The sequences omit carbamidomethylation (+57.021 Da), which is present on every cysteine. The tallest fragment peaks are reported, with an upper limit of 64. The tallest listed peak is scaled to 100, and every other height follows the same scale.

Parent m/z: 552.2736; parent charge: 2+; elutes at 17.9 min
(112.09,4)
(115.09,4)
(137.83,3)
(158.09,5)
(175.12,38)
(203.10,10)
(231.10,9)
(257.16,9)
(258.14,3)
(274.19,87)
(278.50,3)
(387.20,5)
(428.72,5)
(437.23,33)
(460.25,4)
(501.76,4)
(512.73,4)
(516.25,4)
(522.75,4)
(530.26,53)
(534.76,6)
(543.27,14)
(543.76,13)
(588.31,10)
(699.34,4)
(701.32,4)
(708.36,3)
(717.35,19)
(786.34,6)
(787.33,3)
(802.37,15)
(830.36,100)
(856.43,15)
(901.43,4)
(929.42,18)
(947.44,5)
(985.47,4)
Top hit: TEREQGEVR
Match confidence: almost certain
Also possible: none
PTMs: none
Molecular formula: C43H74N16O18
Precursor mass error: -3.7 ppm
Share of listed intensity explained: 82%
Measured neutral mass: 1102.533 Da
Termini: one end was not made by the enzyme
Residues the ladder does not order: none
Identified fragments: 112.09: imm R-17 | 158.09: y1-17 | 175.12: y1 | 203.10: a2 | 231.10: b2 | 257.16: y2-17 | 274.19: y2 | 387.20: b3 | 428.72: y7-17^2+ | 437.23: y7^2+ | 460.25: y4 | 501.76: y8^2+ | 516.25: b4 | 543.27: p-18^2+ | 543.76: p-17^2+ | 588.31: y5 | 699.34: y6-18 | 701.32: b6 | 717.35: y6 | 802.37: a7 | 830.36: b7 | 856.43: y7-17 | 901.43: a8 | 929.42: b8 | 985.47: y8-17

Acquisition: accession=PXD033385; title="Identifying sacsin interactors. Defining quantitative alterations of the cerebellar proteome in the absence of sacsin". The study's record names Homo sapiens and Mus musculus. Sample details: strain: C57BL/6; material: cerebellum; genotype: wild type; extract: whole tissue lysate (8 M urea); method: Orbitrap Exploris 480. Proteolysis: trypsin. Fragmentation by HCD.